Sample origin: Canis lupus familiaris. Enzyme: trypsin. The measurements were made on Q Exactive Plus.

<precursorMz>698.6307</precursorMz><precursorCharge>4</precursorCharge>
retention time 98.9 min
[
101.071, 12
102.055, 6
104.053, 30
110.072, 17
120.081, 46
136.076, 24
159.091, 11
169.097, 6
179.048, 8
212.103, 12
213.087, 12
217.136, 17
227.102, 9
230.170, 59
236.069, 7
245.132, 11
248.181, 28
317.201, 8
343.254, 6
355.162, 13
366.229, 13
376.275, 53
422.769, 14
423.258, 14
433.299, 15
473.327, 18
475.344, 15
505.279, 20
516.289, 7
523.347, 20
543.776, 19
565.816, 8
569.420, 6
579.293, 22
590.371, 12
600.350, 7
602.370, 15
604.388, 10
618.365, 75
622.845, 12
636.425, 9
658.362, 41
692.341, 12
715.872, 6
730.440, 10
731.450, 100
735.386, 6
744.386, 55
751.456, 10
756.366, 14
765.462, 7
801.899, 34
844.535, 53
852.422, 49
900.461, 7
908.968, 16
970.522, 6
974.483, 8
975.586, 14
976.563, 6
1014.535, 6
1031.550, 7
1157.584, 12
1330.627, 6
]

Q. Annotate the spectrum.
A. 102.06 imm E; 104.05 imm M; 217.14 internal-IM-CO; 227.10 internal-PE; 230.17 cleaved tag; 245.13 internal-IM; 317.20 b1; 376.28 y1; 423.26 y5++; 505.28 b3; 516.29 y7++; 565.82 y8++; 590.37 a4; 600.35 b4-H2O; 602.37 y3; 618.37 b4; 622.85 y9++; 658.36 y10++; 715.87 y11++; 731.45 b5; 735.39 y12-H2O++; 744.39 y12++; 801.90 y13++; 844.54 b6; 852.42 y14++; 900.46 y15-NH3++; 908.97 y15++; 974.48 y16++; 975.59 b7; 1014.54 y7-NH3

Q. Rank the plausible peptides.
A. (+229.16)-STSIIIMLTDGDANVGESRPEK(+229.16), probability 0.99

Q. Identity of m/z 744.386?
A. m/z 744.386, ion y12++, the last 12 residues (GDANVGESRPEK), charge 2+.

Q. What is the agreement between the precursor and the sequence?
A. The computed m/z is 698.6283; the error is therefore +3.5 ppm.